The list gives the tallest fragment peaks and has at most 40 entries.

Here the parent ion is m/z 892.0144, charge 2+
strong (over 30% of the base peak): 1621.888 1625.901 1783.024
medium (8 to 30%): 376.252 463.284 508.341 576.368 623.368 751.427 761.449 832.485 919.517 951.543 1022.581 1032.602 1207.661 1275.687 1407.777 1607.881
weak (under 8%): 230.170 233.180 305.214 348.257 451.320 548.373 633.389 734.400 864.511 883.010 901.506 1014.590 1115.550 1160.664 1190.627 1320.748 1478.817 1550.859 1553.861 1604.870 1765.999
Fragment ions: y1 451.320; y2 508.341; y3 623.368; y4 751.427; y5 864.511; y6 951.543; y7 1022.581; y9 1207.661; y10 1320.748; y11 1407.777; b1 376.252; b2 463.284; b3 576.368; b4 633.389; b5 761.449; b6 832.485; b7 919.517; b8 1032.602; b9 1160.664; b10 1275.687; y4-NH3 734.400; y9-NH3 1190.627; b7-H2O 901.506; b8-H2O 1014.590; a1 348.257; a3 548.373; prec-H2O^2 883.010; prec 1783.024; cleaved tag 305.214
Plausible peptides:
1. [TMTpro]-ASLGQASIQN[Deamidated]GK[TMTpro] (99%)
Modifications: a TMTpro tag on the N-terminus, deamidation on N10 and a TMTpro tag on K12; Calculated monoisotopic mass: 1782.0133 Da; Precursor error: +0.6 ppm; Matched intensity: 72%; Bonds covered: 11 of 11; Residues the ladder does not order: none

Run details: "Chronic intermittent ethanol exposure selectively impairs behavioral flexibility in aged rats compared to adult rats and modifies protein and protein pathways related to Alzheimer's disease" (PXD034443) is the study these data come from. Taxonomy: Rattus norvegicus. Sample details: material: hippocampus; time: aged (70 weeks old at start); tmt mix: ethanol gavage and water gavage rats; fraction: 4. The proteins were cleaved with trypsin. Data were collected on Q Exactive HF.